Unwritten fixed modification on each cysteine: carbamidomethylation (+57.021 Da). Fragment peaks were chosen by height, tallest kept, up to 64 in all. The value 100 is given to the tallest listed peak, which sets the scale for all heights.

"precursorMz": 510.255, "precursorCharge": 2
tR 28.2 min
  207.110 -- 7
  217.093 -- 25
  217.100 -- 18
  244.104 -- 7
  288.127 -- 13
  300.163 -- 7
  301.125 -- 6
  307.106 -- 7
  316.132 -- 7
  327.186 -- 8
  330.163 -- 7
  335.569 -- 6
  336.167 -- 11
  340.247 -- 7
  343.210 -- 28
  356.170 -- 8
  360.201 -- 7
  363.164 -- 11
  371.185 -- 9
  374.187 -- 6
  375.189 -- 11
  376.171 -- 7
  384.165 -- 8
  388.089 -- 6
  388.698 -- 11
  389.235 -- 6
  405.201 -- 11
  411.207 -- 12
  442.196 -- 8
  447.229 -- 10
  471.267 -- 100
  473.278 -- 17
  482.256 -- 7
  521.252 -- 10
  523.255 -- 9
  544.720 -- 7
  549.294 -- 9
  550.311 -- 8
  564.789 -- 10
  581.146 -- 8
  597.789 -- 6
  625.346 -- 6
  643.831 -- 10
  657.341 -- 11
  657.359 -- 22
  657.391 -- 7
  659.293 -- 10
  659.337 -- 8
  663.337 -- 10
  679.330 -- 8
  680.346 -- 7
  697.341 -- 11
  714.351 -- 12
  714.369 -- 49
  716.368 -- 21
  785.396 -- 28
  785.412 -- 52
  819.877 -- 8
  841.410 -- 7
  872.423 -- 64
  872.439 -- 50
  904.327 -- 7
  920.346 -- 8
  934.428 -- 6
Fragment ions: y5 471.267, y8 785.412, y9 872.439, y7 714.369, y3 343.210, b2-H2O 217.100, y7-NH3 697.341, b4 363.164, y6 657.341, b7-H2O 659.293, a2 207.110
Top candidate: FSAGWGAPAR, probability 0.99
PTMs: none; From protein: Alpha2 macroglobulin domain-containing extracellular protein (CCNA_03686, A0A0H3CDR9); Location: 789-798; Taxon: Caulobacter vibrioides; Stretches of unproven order: G6-A7, P8-R10

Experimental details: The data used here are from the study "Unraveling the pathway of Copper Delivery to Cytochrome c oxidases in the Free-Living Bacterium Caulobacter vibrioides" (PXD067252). Material from Caulobacter vibrioides NA1000 was analysed. Conditions of this sample: strain: NA1000; material: whole cells. Digestion of the proteins employed trypsin. The peptides were measured on timsTOF Pro.